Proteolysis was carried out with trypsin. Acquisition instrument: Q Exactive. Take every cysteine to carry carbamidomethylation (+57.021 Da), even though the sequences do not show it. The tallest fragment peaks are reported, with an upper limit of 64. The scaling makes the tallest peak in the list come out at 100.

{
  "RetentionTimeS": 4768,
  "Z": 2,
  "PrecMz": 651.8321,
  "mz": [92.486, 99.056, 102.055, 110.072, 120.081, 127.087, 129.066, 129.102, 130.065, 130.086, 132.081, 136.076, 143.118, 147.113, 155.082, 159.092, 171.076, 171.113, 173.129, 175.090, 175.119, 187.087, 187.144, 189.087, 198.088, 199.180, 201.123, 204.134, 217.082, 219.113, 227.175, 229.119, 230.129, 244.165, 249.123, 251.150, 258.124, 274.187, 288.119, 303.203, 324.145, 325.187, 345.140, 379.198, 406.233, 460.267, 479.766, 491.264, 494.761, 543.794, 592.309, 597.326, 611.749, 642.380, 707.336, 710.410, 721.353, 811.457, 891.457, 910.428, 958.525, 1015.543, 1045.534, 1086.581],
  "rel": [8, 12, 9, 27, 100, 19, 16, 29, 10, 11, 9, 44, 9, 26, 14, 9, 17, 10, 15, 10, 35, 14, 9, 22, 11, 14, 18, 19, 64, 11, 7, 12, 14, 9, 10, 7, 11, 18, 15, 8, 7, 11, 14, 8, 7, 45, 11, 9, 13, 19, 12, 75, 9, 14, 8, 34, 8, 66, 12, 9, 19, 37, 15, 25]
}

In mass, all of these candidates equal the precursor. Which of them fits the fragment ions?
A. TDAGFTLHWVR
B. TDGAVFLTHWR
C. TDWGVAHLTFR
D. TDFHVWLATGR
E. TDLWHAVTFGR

It is A, TDAGFTLHWVR. Counting the matched b and y ions gives 15 for A, 7 for B, 4 for C, 4 for D and 4 for E.

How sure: 99%
Peak assignments: 110.072 (immonium H), 120.081 (immonium F), 129.066 (internal-AG), 159.092 (immonium W), 175.119 (y1+), 189.087 (a2+), 217.082 (b2+), 249.123 (internal-FT), 251.150 (internal-LH), 274.187 (y2+), 288.119 (b3+), 324.145 (internal-HW), 345.140 (b4+), 406.233 (y6++), 460.267 (y3+), 479.766 (y7++), 543.794 (y9++), 592.309 (y10-H2O++), 597.326 (y4+), 710.410 (y5+), 811.457 (y6+), 958.525 (y7+), 1015.543 (y8+), 1086.581 (y9+)